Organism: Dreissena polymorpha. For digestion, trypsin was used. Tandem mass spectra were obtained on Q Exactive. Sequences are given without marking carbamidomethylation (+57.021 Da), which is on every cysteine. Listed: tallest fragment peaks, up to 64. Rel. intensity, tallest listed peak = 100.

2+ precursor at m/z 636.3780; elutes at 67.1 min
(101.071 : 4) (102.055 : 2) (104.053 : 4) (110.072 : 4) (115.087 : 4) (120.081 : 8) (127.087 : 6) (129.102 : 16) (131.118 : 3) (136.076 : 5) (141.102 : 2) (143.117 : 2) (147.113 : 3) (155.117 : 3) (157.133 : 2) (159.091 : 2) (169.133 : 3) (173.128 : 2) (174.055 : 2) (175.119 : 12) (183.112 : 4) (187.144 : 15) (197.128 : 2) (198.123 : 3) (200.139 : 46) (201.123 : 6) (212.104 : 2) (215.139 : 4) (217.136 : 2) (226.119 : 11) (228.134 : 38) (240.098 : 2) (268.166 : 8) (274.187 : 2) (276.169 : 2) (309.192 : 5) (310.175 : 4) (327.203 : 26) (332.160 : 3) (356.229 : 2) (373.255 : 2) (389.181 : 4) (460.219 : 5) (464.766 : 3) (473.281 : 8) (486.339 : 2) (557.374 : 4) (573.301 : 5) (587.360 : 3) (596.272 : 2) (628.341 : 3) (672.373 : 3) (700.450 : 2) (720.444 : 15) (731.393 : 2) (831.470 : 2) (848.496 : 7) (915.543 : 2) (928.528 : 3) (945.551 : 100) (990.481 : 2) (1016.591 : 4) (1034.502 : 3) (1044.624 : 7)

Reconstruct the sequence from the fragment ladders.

Precursor record: m/z 636.3780 | charge 2+ | neutral mass 1270.741 Da.

y ladder (C-terminus first), start = water + proton (19.018):
y1 175.119: +156.101 = R
y2 274.187: +99.068 = V
y3 373.255: +99.068 = V
y4 486.339: +113.084 = L/I
y5 557.374: +71.035 = A
y6 720.444: +163.070 = Y
y7 848.496: +128.052 = Q
y8 945.551: +97.055 = P
y9 1044.624: +99.073 = V
Whole peptide (MH+) minus the last y ion: 227.12 = perhaps A + R, or L/I + N, or Q + V (order unknown)

Start at 1.007 (a proton) and follow the b series from the N-terminus:
b2 228.134: +227.127 = perhaps A + R, or L/I + N, or Q + V (order unknown)
b3 327.203: +99.069 = V

So far the sequence reads [227.127]VPQYALVVR, with masses in place of the unread parts. Each L may be isoleucine.

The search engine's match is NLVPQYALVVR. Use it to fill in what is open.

The gap of 227.127 is NL, calculated 227.127.
Its calculated mass is 1270.740 Da, and the precursor gives 1270.741.

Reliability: confident, 99%
Labelled peaks:
175.119  y1
274.187  y2
373.255  y3
486.339  y4
557.374  y5
720.444  y6
848.496  y7
945.551  y8
473.281  y8++
1044.624  y9
228.134  b2
327.203  b3
356.229  y3-NH3
831.470  y7-NH3
928.528  y8-NH3
464.766  y8-NH3++
309.192  b3-H2O
310.175  b3-NH3
200.139  a2
169.133  int VP-CO
197.128  int VP
198.123  int PQ-CO
226.119  int PQ
389.181  int PQY
460.219  int PQYA
573.301  int PQYAL
672.373  int PQYALV
101.071  immonium Q
136.076  immonium Y